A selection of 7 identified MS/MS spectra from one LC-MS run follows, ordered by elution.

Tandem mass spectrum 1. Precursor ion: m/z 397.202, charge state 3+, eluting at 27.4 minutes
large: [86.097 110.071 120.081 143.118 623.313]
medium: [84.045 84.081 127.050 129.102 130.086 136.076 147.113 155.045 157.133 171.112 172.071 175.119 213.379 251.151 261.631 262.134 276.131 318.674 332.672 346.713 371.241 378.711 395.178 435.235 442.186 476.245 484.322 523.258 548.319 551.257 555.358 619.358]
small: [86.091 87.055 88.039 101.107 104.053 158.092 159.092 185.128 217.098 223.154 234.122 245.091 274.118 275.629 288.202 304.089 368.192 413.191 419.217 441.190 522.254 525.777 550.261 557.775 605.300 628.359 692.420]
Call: GNFNHAIM(ox)IR picked at isotope +1 - 90%
Chemical formula: C51H81N17O14S
Peak identities:
- 86.097: L/I immonium
- 87.055: N immonium
- 104.053: M immonium
- 110.071: H immonium
- 120.081: F immonium
- 155.045: b2-NH3
- 158.092: y1-NH3
- 172.071: b2
- 175.119: y1
- 288.202: y2
- 346.713: y6-CH4SO++
- 371.241: y3-CH4SO
- 378.711: y6++
- 435.235: y3
- 484.322: y4-CH4SO
- 548.319: y4
- 555.358: y5-CH4SO
- 557.775: y9-NH3++
- 619.358: y5
- 692.420: y6-CH4SO

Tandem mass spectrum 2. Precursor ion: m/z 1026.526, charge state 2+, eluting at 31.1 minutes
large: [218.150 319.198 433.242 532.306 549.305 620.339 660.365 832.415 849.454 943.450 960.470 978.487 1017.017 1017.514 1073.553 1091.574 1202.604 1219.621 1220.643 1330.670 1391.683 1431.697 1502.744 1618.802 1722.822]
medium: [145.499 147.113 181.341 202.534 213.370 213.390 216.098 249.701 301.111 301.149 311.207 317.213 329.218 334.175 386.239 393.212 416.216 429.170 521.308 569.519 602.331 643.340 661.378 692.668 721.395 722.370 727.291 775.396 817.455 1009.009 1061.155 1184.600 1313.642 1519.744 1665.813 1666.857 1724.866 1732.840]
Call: KSLGYATQEIQGDQVNTAK picked at isotope +1 - 99%
Chemical formula: C87H143N25O32
Peak identities:
- 147.113: y1
- 216.098: int. NT
- 218.150: y2
- 301.149: int. ATQ
- 311.207: b3-H2O
- 319.198: y3
- 329.218: b3
- 334.175: int. LGY
- 386.239: b4
- 416.216: y4-NH3
- 429.170: int. QGDQ
- 433.242: y4
- 521.308: a5
- 532.306: y5
- 549.305: b5
- 602.331: b6-H2O
- 620.339: b6
- 643.340: y6-NH3
- 660.365: y6
- 721.395: b7
- 775.396: y7
- 832.415: y8
- 849.454: b8
- 943.450: y9-NH3
- 960.470: y9
- 978.487: b9
- 1017.017: precursor-H2O++
- 1017.514: precursor-NH3++
- 1073.553: y10
- 1091.574: b10
- 1184.600: y11-H2O
- 1202.604: y11
- 1219.621: b11
- 1313.642: y12-NH3
- 1330.670: y12
- 1391.683: b13
- 1431.697: y13
- 1502.744: y14
- 1519.744: b14
- 1618.802: b15
- 1665.813: y15
- 1722.822: y16
- 1732.840: b16

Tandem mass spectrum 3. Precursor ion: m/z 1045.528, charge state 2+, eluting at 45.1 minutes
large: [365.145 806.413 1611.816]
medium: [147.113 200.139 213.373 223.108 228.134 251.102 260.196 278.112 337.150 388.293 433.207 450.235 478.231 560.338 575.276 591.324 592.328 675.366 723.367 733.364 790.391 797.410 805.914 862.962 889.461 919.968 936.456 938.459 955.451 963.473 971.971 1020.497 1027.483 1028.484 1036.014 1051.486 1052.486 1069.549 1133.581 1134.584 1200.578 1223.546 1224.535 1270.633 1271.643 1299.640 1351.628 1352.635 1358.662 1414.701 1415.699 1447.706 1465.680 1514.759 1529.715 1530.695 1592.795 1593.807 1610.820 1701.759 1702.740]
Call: SYNLPVGSHIMVDDGDKIK picked at isotope +2 - 99%
Chemical formula: C91H146N24O30S
Peak identities:
- 147.113: y1
- 200.139: int. NL-CO
- 223.108: a2
- 228.134: int. NL
- 251.102: b2
- 260.196: y2
- 278.112: int. YN
- 337.150: a3
- 365.145: b3
- 388.293: y3
- 450.235: a4
- 478.231: b4
- 560.338: y5
- 575.276: b5
- 591.324: int. PVGSHI
- 592.328: int. PVGSHI isotope
- 675.366: y6
- 790.391: y7
- 797.410: y15-NH3++
- 805.914: y15++
- 806.413: y15++ isotope
- 889.461: y8
- 955.451: b9
- 1020.497: y9
- 1036.014: precursor-NH3++
- 1133.581: y10
- 1134.584: y10 isotope
- 1270.633: y11
- 1271.643: y11 isotope
- 1414.701: y13
- 1415.699: y13 isotope
- 1592.795: y15-H2O
- 1593.807: y15-NH3
- 1610.820: y15
- 1611.816: y15 isotope

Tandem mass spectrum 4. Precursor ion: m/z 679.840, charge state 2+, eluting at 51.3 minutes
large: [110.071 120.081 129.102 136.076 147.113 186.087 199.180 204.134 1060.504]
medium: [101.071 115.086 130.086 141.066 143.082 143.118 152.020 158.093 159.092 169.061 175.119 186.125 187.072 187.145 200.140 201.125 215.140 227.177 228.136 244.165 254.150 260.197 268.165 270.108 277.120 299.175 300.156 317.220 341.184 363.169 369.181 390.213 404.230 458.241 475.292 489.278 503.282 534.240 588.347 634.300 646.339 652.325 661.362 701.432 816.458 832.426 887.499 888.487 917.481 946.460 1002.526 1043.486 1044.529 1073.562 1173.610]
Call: ANINNWE(me)NELK - 90%
Chemical formula: C59H91N17O20
Protein: Phage shock protein A (SAMN05192540_3094, A0A1H4S9K9)
Position in protein: 136-146
Peak identities:
- 129.102: y1-H2O
- 130.086: y1-NH3
- 147.113: y1
- 158.093: a2
- 159.092: W immonium
- 169.061: b2-NH3
- 186.087: b2
- 260.197: y2
- 299.175: b3
- 503.282: y4
- 646.339: y5
- 832.426: y6
- 946.460: y7
- 1043.486: y8-NH3
- 1060.504: y8

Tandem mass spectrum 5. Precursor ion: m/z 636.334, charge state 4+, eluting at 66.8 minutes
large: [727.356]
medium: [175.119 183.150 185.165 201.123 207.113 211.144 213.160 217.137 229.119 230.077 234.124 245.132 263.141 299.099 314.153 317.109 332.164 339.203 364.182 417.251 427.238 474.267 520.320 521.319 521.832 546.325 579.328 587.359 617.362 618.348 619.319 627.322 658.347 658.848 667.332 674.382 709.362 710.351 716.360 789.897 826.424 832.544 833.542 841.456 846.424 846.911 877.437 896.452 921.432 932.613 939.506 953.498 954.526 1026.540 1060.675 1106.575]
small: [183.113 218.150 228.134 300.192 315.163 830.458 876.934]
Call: MKLDILVFGAHPDDAELGAGGTIAK picked at isotope +3 - 90%
Chemical formula: C113H183N29O35S
Peak identities:
- 201.123: y2-NH3
- 218.150: y2
- 546.325: y6
- 617.362: y7
- 674.382: y8
- 876.934: b16++
- 877.437: b16++ isotope
- 1026.540: y21++

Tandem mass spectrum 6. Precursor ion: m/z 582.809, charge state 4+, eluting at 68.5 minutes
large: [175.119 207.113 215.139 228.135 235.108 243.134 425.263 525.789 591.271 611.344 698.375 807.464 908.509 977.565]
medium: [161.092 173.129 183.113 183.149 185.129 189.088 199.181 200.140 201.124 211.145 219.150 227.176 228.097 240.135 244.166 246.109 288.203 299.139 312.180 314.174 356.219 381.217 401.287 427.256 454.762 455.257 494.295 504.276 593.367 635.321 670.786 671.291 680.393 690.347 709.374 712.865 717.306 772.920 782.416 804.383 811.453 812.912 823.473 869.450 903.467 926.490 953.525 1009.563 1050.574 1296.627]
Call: YALELIAEKGDDTPISWLHR picked at isotope +1 - 99%
Chemical formula: C106H163N27O32
Peak identities:
- 175.119: y1
- 207.113: a2
- 235.108: b2
- 312.180: y2
- 314.174: int. ALE
- 356.219: int. LEL
- 425.263: y3
- 427.256: int. ALEL
- 454.762: y7++
- 611.344: y4
- 698.375: y5
- 712.865: y12++
- 804.383: y14-NH3++
- 811.453: y6
- 812.912: y14++
- 869.450: y15++
- 908.509: y7
- 1009.563: y8
- 1296.627: y11

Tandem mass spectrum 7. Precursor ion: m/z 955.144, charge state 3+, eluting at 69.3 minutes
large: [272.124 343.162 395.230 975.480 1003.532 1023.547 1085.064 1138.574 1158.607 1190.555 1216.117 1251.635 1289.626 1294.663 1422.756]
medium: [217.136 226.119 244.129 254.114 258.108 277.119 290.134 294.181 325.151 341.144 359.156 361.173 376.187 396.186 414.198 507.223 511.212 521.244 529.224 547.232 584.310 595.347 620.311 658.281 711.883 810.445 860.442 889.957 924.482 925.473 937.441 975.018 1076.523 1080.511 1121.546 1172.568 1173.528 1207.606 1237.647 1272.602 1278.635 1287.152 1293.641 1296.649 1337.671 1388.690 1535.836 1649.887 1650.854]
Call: STTAADFYGGLENLKGVDVNTNSLTFK picked at isotope +1 - 99%
Chemical formula: C126H196N32O44
Peak identities:
- 226.119: int. TAA-H2O
- 244.129: int. TAA
- 258.108: int. AAD
- 272.124: b3-H2O
- 290.134: b3
- 294.181: y2
- 343.162: b4-H2O
- 359.156: int. TAAD
- 361.173: b4
- 395.230: y3
- 414.198: b5-H2O
- 529.224: b6-H2O
- 547.232: b6
- 595.347: y5
- 711.883: y13++
- 810.445: y7
- 889.957: y16++
- 924.482: y8
- 975.018: y18++
- 1003.532: y19++
- 1023.547: y9
- 1085.064: y20++
- 1121.546: y10-NH3
- 1138.574: y10
- 1158.607: y21++
- 1207.606: y22-NH3++
- 1216.117: y22++
- 1237.647: y11
- 1251.635: y23++
- 1278.635: y24-NH3++
- 1287.152: y24++
- 1294.663: y12
- 1337.671: y25++
- 1422.756: y13
- 1535.836: y14
- 1649.887: y15

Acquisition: Biological source: Maribacter sp. MAR_2009_72. Sample details: strain: MAR_2009_72 (DSM 29384); material: cells; medium: HaHa_100V with 0.3 g/L casamino acids; treatment: galactose; dose: 2 g/L; time: harvest at OD600 0.25. The peptides come from proteins digested with trypsin. Spectra were recorded on Q Exactive HF using HCD fragmentation.